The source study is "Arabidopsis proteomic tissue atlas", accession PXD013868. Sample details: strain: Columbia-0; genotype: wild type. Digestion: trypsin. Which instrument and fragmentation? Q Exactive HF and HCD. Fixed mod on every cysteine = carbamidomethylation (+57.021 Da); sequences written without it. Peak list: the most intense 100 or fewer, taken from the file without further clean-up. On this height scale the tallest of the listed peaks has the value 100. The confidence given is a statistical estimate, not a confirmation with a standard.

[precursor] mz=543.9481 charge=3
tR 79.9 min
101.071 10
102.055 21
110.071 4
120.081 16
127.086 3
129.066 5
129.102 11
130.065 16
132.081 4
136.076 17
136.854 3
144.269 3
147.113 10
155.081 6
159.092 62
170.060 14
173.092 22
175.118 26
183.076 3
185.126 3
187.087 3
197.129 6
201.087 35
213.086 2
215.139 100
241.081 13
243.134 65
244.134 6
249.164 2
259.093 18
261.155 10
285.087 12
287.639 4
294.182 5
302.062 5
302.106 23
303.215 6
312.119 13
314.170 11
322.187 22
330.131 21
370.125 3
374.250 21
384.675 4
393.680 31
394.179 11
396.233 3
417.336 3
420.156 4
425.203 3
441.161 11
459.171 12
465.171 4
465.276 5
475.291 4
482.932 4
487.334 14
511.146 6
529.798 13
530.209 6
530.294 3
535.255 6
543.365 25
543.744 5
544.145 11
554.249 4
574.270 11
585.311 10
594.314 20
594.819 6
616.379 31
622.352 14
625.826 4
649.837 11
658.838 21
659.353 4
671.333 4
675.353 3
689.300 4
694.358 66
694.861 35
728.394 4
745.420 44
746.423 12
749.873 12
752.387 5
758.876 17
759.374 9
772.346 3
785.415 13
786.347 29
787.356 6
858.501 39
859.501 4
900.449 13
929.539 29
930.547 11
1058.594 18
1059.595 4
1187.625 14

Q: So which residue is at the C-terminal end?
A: Arginine (R).

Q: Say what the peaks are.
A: y1 +R (175.118) | y2 +K (303.215) | y3 +A (374.250) | y4 +L (487.334) | y5 +E (616.379) | y6 +E (745.420) | y7 +L (858.501) | y8 +A (929.539) | y8++ (465.276) | y9 +E (1058.594) | y9++ (529.798) | y10 +E (1187.625) | y10++ (594.314) | y11++ +E (658.838) | y12++ +A (694.358) | y13++ +E (758.876) | b2 +LE (243.134) | b3 +A (314.170) | b7 (772.346) | y6-NH3 (728.394) | y10-H2O++ (585.311) | y11-H2O++ (649.837) | y13-H2O++ (749.873) | b4-H2O (425.203) | b5-H2O (554.249) | a2 (215.139) | EA-CO internal (173.092) | EA-H2O internal (183.076) | AL internal (185.126) | EA internal (201.087) | EE-H2O internal (241.081) | EE internal (259.093) | EAE-H2O internal (312.119) | EAE internal (330.131) | EAEE internal (459.171) | immonium E (102.055) | y10++ isotope (594.819) | y12++ isotope (694.861) | y6 isotope (746.423) | y13++ isotope (759.374) | y7 isotope (859.501) | y8 isotope (930.547) | y9 isotope (1059.595)

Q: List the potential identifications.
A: LEAEEEALEELAKR
Confidence: almost certain, 99%